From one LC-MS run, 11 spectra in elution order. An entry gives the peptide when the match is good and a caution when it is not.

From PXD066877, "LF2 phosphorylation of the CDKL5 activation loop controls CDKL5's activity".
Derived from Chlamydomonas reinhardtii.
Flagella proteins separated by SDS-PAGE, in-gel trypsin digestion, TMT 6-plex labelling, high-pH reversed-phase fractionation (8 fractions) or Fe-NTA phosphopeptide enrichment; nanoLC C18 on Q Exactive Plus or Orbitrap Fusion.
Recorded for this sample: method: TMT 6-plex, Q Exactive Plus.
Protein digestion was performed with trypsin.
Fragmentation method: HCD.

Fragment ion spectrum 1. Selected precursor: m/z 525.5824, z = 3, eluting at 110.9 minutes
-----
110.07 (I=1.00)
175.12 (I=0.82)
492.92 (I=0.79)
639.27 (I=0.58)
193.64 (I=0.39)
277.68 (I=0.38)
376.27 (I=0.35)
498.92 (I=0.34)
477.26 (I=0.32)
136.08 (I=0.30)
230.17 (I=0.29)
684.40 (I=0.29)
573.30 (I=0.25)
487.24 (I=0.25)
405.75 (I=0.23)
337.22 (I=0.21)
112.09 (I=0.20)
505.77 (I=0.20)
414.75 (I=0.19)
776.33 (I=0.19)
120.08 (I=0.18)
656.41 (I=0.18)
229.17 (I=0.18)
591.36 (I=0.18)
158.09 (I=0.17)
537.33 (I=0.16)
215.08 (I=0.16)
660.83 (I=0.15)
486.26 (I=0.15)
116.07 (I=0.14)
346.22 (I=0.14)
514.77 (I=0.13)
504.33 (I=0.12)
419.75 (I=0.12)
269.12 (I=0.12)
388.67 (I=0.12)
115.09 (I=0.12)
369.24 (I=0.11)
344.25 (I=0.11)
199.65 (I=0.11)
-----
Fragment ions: 110.07: Imm-H; 112.09: Imm-R-NH3; 120.08: Imm-F; 136.08: Imm-Y; 158.09: y1-NH3; 175.12: y1; 193.64: b1 2+; 230.17: intact tag; 277.68: b3-H3PO4 2+; 388.67: y6 2+; 419.75: b5-H3PO4 2+; 477.26: b6-H3PO4 2+; 492.92: prec-H3PO4 3+; 505.77: b7-H3PO4 2+; 639.27: y5; 776.33: y6
Peptide candidates: {"[TMT6plex]-RVS[Phospho]FHDGYER": 0.99}
Organism: Chlamydomonas reinhardtii; Measured neutral mass: 1573.725 Da

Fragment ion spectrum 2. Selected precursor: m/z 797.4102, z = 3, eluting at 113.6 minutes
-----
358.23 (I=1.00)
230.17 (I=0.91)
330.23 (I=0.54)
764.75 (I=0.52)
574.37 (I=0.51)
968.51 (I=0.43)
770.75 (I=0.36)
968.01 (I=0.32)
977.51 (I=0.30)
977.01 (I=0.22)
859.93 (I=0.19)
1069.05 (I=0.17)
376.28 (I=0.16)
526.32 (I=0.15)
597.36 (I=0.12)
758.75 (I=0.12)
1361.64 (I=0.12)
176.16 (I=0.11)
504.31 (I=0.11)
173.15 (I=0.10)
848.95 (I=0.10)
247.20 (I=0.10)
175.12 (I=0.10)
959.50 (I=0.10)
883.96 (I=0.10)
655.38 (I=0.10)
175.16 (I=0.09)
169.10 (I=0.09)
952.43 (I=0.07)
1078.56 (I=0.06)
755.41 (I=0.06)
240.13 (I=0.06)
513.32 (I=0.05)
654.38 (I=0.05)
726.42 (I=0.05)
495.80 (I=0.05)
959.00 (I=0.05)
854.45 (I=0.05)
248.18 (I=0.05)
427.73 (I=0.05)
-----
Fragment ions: 169.10: int PA; 230.17: intact tag; 240.13: int PAA; 330.23: a1; 358.23: b1; 376.28: y1; 504.31: y7-H3PO4 2+; 526.32: b3; 574.37: y3; 597.36: b4; 654.38: b5; 655.38: y11-H3PO4 2+; 764.75: prec-H3PO4 3+; 854.45: b7; 859.93: b16-H3PO4 2+; 883.96: y16-H3PO4 2+; 968.01: y18-H3PO4 2+; 968.51: y18-H3PO4 2+ isotope
Peptide candidates: {"[TMT6plex]-QPAAGAEEAGSSPPRT[Phospho]PTK[TMT6plex]": 0.75, "[TMT6plex]-QPAAGAEEAGSS[Phospho]PPRTPTK[TMT6plex]": 0.15, "[TMT6plex]-QPAAGAEEAGS[Phospho]SPPRTPTK[TMT6plex]": 0.05}
Too few site-determining ions to place the modification firmly.
Organism: Chlamydomonas reinhardtii; Measured neutral mass: 2389.209 Da

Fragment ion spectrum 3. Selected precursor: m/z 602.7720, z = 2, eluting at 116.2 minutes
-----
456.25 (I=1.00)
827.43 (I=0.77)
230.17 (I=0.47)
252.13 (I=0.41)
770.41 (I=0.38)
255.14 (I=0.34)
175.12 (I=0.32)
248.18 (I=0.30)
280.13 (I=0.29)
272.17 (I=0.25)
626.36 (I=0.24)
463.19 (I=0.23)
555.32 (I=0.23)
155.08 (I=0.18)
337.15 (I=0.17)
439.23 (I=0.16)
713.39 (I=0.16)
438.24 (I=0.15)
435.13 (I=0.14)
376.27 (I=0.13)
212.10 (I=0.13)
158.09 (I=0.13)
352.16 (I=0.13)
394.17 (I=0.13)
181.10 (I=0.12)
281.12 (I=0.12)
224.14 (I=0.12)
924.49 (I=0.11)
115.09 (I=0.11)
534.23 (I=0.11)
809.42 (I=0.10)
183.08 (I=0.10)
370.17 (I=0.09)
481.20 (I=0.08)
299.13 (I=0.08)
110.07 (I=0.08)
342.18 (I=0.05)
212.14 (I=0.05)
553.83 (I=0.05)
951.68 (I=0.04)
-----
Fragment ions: 158.09: y1-NH3; 175.12: y1; 212.10: int GPG; 255.14: y2-NH3; 272.17: y2; 342.18: y3-NH3; 394.17: b5-H3PO4; 481.20: b6-H3PO4; 626.36: y6; 713.39: y7
Peptide candidates: {"[Acetyl]-AGPGS[Phospho]SPLGSPR": 0.80, "[Acetyl]-AGPGSS[Phospho]PLGSPR": 0.05}
Too few site-determining ions to place the modification firmly.
Organism: Chlamydomonas reinhardtii; Measured neutral mass: 1203.529 Da

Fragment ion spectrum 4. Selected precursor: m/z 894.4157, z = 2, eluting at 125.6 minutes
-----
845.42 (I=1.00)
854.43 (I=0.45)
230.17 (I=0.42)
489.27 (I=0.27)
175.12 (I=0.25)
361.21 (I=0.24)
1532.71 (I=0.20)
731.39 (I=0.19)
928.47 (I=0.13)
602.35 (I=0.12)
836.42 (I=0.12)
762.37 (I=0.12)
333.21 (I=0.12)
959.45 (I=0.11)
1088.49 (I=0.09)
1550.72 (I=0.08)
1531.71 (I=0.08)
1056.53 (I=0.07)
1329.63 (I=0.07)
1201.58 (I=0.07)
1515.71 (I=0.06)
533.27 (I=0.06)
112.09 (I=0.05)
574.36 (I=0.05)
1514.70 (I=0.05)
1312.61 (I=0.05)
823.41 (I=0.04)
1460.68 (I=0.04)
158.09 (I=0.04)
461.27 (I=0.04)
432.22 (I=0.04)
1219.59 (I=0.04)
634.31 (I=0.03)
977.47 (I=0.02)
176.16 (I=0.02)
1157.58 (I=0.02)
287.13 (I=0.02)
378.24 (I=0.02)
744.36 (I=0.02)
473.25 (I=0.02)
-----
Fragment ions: 112.09: Imm-R-NH3; 158.09: y1-NH3; 175.12: y1; 230.17: intact tag; 287.13: y2-NH3; 333.21: a1; 361.21: b1; 432.22: y3; 461.27: a2; 489.27: b2; 533.27: y4; 574.36: a3; 602.35: b3; 634.31: y5; 731.39: b4; 744.36: y6-H2O; 762.37: y6; 845.42: prec-H3PO4 2+; 928.47: b6-H3PO4; 959.45: y8-H3PO4; 1056.53: b7-H3PO4; 1088.49: y9-H3PO4; 1157.58: b8-H3PO4; 1201.58: y10-H3PO4; 1329.63: y11-H3PO4
Peptide candidates: {"[TMT6plex]-MQLENT[Phospho]QTTQER": 0.99}
Organism: Chlamydomonas reinhardtii; Measured neutral mass: 1786.817 Da

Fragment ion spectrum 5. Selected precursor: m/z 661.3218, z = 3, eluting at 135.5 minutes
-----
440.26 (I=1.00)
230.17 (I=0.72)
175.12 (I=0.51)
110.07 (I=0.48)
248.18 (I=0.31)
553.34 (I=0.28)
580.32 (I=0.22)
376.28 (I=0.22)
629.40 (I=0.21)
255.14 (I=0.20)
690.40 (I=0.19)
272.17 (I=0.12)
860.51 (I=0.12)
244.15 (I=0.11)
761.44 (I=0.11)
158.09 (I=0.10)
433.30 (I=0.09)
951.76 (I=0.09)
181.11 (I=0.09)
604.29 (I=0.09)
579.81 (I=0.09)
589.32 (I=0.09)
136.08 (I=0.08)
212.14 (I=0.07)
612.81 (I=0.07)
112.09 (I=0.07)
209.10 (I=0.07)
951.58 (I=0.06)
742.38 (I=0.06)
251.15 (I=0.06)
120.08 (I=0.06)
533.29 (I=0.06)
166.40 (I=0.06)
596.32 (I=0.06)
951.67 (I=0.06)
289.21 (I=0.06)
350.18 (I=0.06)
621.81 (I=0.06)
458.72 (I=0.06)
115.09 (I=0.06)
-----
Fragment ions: 110.07: Imm-H; 112.09: Imm-R-NH3; 158.09: y1-NH3; 175.12: y1; 181.11: int AH-CO; 209.10: int AH; 230.17: intact tag; 251.15: int HL; 255.14: y2-NH3; 272.17: y2; 289.21: a1; 440.26: y4; 553.34: y5; 604.29: b4-H3PO4; 690.40: y6; 761.44: y7; 860.51: y8
Peptide candidates: {"[TMT6plex]-SM[Oxidation]S[Phospho]ATATM[Oxidation]VAHLPAPR": 0.45, "[TMT6plex]-S[Phospho]M[Oxidation]SATATM[Oxidation]VAHLPAPR": 0.30, "[TMT6plex]-SM[Oxidation]SAT[Phospho]ATM[Oxidation]VAHLPAPR": 0.15, "[TMT6plex]-SM[Oxidation]SATAT[Phospho]M[Oxidation]VAHLPAPR": 0.05}
Too few site-determining ions to place the modification firmly.
Organism: Chlamydomonas reinhardtii; Measured neutral mass: 1980.944 Da

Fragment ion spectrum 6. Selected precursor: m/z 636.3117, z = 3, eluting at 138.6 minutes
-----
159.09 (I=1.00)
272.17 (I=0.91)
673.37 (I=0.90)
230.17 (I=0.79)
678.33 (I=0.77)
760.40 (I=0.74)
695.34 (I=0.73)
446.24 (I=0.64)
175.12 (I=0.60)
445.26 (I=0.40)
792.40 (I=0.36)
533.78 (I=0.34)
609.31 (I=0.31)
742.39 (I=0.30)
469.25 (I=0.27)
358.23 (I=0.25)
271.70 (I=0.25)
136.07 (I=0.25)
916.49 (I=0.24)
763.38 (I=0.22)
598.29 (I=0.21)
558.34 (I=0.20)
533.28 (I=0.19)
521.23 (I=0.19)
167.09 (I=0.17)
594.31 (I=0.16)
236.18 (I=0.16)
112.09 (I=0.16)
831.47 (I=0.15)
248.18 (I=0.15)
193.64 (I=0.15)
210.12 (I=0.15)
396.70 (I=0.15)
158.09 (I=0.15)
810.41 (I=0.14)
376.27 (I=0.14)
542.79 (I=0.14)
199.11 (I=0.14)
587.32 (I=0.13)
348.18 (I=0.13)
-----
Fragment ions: 112.09: Imm-R-NH3; 158.09: y1-NH3; 175.12: y1; 199.11: int TP; 230.17: intact tag; 272.17: y2; 348.18: y7-H3PO4 2+; 358.23: b1; 396.70: y8-H3PO4 2+; 445.26: b2; 469.25: y5-H3PO4; 558.34: b3; 598.29: y6-H3PO4; 673.37: b4; 695.34: y7-H3PO4; 742.39: b5-H2O; 760.40: b5; 792.40: y8-H3PO4; 916.49: b7
Peptide candidates: {"[TMT6plex]-QSIDSVGTPPEAGS[Phospho]PR": 0.99}
Organism: Chlamydomonas reinhardtii; Measured neutral mass: 1905.913 Da

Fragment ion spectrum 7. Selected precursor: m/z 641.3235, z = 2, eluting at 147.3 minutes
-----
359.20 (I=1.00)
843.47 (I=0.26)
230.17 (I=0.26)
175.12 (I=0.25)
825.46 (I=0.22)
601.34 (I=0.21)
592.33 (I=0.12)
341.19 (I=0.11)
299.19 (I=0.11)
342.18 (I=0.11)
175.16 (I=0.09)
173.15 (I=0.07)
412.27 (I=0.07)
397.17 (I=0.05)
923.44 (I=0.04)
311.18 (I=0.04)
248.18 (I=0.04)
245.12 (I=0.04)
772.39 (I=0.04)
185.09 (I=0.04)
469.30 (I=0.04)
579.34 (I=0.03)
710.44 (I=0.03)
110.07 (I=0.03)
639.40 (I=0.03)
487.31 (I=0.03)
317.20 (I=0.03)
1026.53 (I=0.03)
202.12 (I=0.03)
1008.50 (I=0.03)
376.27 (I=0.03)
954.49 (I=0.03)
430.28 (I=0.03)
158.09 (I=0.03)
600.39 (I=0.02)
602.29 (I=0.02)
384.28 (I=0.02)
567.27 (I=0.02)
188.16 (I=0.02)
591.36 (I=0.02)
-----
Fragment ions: 158.09: y1-NH3; 175.12: y1; 185.09: int PS; 230.17: intact tag; 245.12: y2-NH3; 341.19: y3-H2O; 342.18: y3-NH3; 359.20: y3; 397.17: b1; 412.27: b2-H3PO4; 469.30: b3-H3PO4; 567.27: b3; 592.33: prec-H3PO4 2+; 602.29: y6; 639.40: b5-H3PO4; 710.44: b6-H3PO4; 772.39: y8; 825.46: b7-H3PO4; 923.44: b7
Peptide candidates: {"[TMT6plex]-S[Phospho]LGLGADPSR": 0.99}
Organism: Chlamydomonas reinhardtii; Measured neutral mass: 1280.632 Da

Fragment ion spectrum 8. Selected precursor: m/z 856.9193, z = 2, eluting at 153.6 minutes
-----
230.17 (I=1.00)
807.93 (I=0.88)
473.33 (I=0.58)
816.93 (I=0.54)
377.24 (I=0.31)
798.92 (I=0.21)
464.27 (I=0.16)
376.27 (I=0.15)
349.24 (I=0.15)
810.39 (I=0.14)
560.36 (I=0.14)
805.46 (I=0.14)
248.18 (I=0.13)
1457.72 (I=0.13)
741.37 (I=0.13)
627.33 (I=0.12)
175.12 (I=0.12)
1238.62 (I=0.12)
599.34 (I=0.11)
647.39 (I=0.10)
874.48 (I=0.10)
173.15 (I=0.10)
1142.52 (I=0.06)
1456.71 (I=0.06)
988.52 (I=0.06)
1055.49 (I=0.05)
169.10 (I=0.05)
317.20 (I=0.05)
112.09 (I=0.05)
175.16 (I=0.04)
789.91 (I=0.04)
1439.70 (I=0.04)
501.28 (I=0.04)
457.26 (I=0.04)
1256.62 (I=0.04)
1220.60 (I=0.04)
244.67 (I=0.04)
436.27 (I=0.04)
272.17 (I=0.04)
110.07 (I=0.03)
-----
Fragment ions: 230.17: intact tag; 349.24: a1; 376.27: y1; 377.24: b1; 436.27: a2; 464.27: b2; 473.33: y2; 560.36: y3; 599.34: a3; 627.33: b3; 647.39: y4; 741.37: b4; 805.46: y6; 807.93: prec-H3PO4 2+; 810.39: b5-H3PO4; 874.48: y7-H3PO4; 988.52: y8-H3PO4; 1055.49: b8-H3PO4; 1142.52: b9-H3PO4; 1238.62: y10-H3PO4
Peptide candidates: {"[TMT6plex]-FSYNS[Phospho]GTSSPK[TMT6plex]": 0.99}
Organism: Chlamydomonas reinhardtii; Measured neutral mass: 1711.824 Da

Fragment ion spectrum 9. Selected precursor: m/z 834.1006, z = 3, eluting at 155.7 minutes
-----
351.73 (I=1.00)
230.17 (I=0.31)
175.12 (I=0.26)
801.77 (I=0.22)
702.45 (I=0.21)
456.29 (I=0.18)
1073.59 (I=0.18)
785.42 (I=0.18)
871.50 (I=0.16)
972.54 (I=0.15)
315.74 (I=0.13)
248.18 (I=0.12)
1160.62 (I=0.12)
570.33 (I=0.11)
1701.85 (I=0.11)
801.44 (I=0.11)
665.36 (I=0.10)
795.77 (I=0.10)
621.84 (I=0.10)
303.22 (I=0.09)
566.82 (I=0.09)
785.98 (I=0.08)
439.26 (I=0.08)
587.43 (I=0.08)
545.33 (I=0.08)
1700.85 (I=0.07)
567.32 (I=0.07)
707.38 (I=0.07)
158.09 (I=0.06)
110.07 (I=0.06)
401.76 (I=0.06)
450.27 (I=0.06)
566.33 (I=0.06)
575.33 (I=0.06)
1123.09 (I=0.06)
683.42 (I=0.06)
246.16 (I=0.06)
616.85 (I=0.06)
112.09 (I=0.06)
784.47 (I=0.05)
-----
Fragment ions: 112.09: Imm-R-NH3; 158.09: y1-NH3; 175.12: y1; 230.17: intact tag; 246.16: y2; 351.73: b2 2+; 439.26: y4-NH3; 450.27: b5-H3PO4 2+; 456.29: y4; 570.33: y5; 587.43: b1; 621.84: b8-H3PO4 2+; 665.36: b9-H3PO4 2+; 683.42: y6; 702.45: b2; 784.47: y7; 801.44: prec-H3PO4 3+; 801.77: prec-H3PO4 3+ isotope; 871.50: y8; 972.54: y9; 1073.59: y10; 1160.62: y11; 1700.85: y17-H3PO4; 1701.85: y17-H3PO4 isotope
Peptide candidates: {"[TMT6plex]-K[TMT6plex]DGAS[Phospho]TNQSTTSTLNPLAR": 0.95}
Organism: Chlamydomonas reinhardtii; Measured neutral mass: 2499.280 Da

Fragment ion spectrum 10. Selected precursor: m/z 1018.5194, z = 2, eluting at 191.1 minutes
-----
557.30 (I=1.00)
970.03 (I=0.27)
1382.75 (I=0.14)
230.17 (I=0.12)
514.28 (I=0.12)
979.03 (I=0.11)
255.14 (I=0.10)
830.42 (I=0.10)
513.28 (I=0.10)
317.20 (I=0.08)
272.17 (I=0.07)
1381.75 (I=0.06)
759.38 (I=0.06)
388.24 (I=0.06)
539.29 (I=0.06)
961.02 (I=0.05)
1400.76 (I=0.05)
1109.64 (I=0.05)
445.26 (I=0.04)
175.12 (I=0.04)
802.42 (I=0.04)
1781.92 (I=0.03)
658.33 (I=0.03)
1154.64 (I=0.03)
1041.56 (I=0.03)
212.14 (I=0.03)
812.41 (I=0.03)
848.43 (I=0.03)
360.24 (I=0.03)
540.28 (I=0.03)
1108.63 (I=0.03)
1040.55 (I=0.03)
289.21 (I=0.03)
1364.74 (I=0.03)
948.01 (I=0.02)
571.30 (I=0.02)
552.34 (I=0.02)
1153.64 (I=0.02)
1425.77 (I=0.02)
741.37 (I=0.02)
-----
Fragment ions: 175.12: y1; 230.17: intact tag; 255.14: y2-NH3; 272.17: y2; 289.21: a1; 317.20: b1; 360.24: a2; 388.24: b2; 445.26: b3; 514.28: b4-H3PO4; 539.29: y5-H2O; 540.28: y5-NH3; 552.34: int PLLID; 557.30: y5; 571.30: b5-H3PO4; 658.33: b6-H3PO4; 759.38: b7-H3PO4; 830.42: b8-H3PO4; 1040.55: b10-H3PO4; 1041.56: b10-H3PO4 isotope; 1108.63: y10; 1153.64: b11-H3PO4; 1154.64: b11-H3PO4 isotope; 1381.75: b13-H3PO4
Peptide candidates: {"[TMT6plex]-SAGS[Phospho]GSTAPLLIDPSTPR": 0.75, "[TMT6plex]-SAGSGS[Phospho]TAPLLIDPSTPR": 0.15, "[TMT6plex]-SAGSGST[Phospho]APLLIDPSTPR": 0.10}
Too few site-determining ions to place the modification firmly.
Organism: Chlamydomonas reinhardtii; Measured neutral mass: 2035.024 Da

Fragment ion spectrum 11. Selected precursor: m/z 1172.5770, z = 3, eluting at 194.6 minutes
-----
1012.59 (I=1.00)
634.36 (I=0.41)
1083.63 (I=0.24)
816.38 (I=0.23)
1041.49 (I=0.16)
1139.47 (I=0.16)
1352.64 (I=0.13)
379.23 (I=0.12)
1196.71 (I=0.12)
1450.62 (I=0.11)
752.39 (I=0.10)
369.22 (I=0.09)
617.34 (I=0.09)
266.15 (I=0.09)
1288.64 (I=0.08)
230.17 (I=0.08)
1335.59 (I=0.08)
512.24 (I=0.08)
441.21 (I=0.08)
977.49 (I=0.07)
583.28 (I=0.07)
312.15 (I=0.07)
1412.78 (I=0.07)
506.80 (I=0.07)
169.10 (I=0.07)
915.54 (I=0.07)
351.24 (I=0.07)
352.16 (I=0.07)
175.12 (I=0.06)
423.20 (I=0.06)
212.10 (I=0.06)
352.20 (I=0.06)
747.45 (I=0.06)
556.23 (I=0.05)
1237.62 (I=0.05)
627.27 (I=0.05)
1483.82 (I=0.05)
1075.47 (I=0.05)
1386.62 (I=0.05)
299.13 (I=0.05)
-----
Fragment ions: 169.10: int AP; 175.12: y1; 212.10: int PGG; 230.17: intact tag; 266.15: int APP; 299.13: int PGGS; 312.15: int PVD; 352.20: y3-NH3; 369.22: y3; 379.23: int LAPP; 441.21: int PGGSAA; 506.80: y10 2+; 617.34: y6-NH3; 634.36: y6; 747.45: y7; 816.38: b8-H3PO4; 915.54: y9; 1012.59: y10; 1041.49: b10-H3PO4; 1075.47: b10-CH4SO; 1083.63: y11; 1139.47: b10; 1196.71: y12; 1237.62: b12-H3PO4; 1335.59: b12; 1352.64: b13-H3PO4; 1386.62: b13-CH4SO; 1412.78: y14; 1450.62: b13; 1483.82: y15
Peptide candidates: {"[TMT6plex]-AAGGGM[Oxidation]GS[Phospho]PQPVDPGGSAAAAASELAPPALPPAPPR": 0.90}
Measured neutral mass: 3514.709 Da